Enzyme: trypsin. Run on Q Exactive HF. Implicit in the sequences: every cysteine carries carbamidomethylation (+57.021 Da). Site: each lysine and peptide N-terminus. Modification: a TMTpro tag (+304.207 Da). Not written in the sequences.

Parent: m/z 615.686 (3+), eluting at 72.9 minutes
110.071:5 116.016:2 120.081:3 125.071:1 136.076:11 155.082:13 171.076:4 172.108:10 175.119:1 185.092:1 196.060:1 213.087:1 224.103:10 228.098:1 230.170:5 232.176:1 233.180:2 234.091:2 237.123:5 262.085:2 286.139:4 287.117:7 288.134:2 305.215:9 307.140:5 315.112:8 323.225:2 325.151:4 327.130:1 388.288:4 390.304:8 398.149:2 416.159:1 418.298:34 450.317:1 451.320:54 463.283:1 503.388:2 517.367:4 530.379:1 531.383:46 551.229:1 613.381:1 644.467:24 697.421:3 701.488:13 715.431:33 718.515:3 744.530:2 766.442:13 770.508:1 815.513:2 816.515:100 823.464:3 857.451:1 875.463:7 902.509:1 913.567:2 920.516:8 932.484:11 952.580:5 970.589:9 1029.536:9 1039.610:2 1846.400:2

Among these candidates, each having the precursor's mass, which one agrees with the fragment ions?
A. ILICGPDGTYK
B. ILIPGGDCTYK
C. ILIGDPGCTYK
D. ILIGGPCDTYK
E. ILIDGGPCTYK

C, that is, ILIGDPGCTYK. Count of matched b and y ions: 5 for A, 7 for B, 12 for C, 6 for D and 9 for E.

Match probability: 99%
Fragment annotation: 451.32 (y1) | 715.43 (y3) | 875.46 (y4) | 932.48 (y5) | 1029.54 (y6) | 418.30 (b1) | 531.38 (b2) | 644.47 (b3) | 701.49 (b4) | 816.52 (b5) | 913.57 (b6) | 970.59 (b7) | 697.42 (y3-18) | 857.45 (y4-18) | 952.58 (b7-18) | 390.30 (a1) | 503.39 (a2) | 155.08 (internal PG) | 185.09 (internal DP-28) | 213.09 (internal DP) | 234.09 (internal CT-28) | 262.09 (internal CT) | 286.14 (internal IGD) | 315.11 (internal PGC) | 327.13 (internal GDPG) | 416.16 (internal PGCT) | 136.08 (imm Y) | 305.22 (cleaved tag)